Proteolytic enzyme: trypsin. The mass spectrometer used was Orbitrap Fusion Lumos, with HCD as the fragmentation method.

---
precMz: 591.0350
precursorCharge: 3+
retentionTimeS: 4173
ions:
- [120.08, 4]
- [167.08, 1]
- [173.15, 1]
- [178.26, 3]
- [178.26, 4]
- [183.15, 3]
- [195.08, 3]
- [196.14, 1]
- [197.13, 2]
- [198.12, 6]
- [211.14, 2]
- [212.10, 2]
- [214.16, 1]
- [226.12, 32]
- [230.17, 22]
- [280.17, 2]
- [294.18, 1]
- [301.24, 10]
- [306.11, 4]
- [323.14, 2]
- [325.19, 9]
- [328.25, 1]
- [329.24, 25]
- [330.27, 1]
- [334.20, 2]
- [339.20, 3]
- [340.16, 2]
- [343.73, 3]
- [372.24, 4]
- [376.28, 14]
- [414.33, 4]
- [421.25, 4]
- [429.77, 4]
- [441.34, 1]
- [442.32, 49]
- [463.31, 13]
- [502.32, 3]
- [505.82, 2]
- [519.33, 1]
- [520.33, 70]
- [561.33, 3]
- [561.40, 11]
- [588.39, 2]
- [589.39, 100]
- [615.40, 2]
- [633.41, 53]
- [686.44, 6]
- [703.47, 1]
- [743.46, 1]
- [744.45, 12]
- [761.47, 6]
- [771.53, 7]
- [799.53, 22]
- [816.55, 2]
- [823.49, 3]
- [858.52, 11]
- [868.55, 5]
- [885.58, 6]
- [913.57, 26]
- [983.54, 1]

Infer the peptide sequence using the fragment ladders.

The precursor, m/z 591.0350 with charge state 3+, has neutral mass 1770.083 Da.

Reading the y ions from the C-terminus, with water plus a proton (19.018) as the start:
y1 376.28: +357.26 = K(+229.16)
y2 463.31: +87.03 = S
y3 520.33: +57.02 = G
y4 633.41: +113.08 = L/I
y5 761.47: +128.06 = Q
y6 858.52: +97.05 = P
Between the last y ion and the whole peptide (MH+): 912.57 = an unread stretch

The b ladder begins at 1.007 (a proton) and is read from the N-terminus:
b1 329.24: +328.23 = V with the terminal +229.16
b2 442.32: +113.08 = L/I
b3 589.39: +147.07 = F
b4 686.44: +97.05 = P
b5 799.53: +113.09 = L/I
b6 913.57: +114.04 = N

Match: [+229.1629]-VLFPLNPQLGSK[+229.1629], calculated mass 1770.081 Da. These steps cannot tell L from I.

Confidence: confident, 99%
Labelled peaks: y1 = 376.28 | y2 = 463.31 | y3 = 520.33 | y4 = 633.41 | y5 = 761.47 | y6 = 858.52 | y6 2+ = 429.77 | b1 = 329.24 | b2 = 442.32 | b3 = 589.39 | b4 = 686.44 | b5 = 799.53 | b6 = 913.57 | y3-H2O = 502.32 | y4-H2O = 615.40 | y5-H2O = 743.46 | y5-NH3 = 744.45 | y5-H2O 2+ = 372.24 | y6-NH3 2+ = 421.25 | a1 = 301.24 | a2 = 414.33 | a3 = 561.40 | a5 = 771.53 | a6 = 885.58 | int. PL-CO = 183.15 | int. PQ-CO = 198.12 | int. PL = 211.14 | int. NP = 212.10 | int. PQ = 226.12 | int. PLN = 325.19 | int. PQL = 339.20 | int. NPQ = 340.16 | F immonium = 120.08 | intact tag = 230.17